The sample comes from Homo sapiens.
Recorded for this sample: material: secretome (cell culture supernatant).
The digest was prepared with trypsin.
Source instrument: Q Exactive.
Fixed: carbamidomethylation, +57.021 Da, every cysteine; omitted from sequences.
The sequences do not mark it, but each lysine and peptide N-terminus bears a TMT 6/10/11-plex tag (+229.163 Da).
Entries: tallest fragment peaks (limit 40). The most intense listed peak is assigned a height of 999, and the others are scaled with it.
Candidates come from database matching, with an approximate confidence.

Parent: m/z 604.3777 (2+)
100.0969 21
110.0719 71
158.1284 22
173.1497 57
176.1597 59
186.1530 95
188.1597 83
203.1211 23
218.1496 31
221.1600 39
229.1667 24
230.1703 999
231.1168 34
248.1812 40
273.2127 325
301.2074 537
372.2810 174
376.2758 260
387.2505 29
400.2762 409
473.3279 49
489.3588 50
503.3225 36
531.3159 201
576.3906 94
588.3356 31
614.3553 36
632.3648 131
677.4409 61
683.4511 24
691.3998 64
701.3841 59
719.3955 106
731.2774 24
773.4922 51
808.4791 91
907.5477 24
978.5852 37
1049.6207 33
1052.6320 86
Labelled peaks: [(376.2758, "y1"), (489.3588, "y2"), (576.3906, "y3"), (677.4409, "y4"), (808.4791, "y5"), (907.5477, "y6"), (301.2074, "b1"), (400.2762, "b2"), (531.3159, "b3"), (632.3648, "b4"), (719.3955, "b5"), (614.3553, "b4-H2O"), (701.3841, "b5-H2O"), (273.2127, "a1"), (372.2810, "a2"), (503.3225, "a3"), (691.3998, "a5"), (203.1211, "internal VM-CO"), (231.1168, "internal VM"), (230.1703, "cleaved tag")]
Rank 1: AVMTSIK
Probability: 0.99
Calculated monoisotopic mass: 1206.7412 Da
Error: -0.3 ppm
Share of listed intensity explained: 80%
Backbone bonds with an ion: 6 of 6
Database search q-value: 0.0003
From protein: Isoleucine--tRNA ligase, cytoplasmic (IARS1, P41252)
Protein positions: 911-917
Protein's organism: Homo sapiens
Observed mass: 1206.741 Da
Order not fixed by the main ion series: none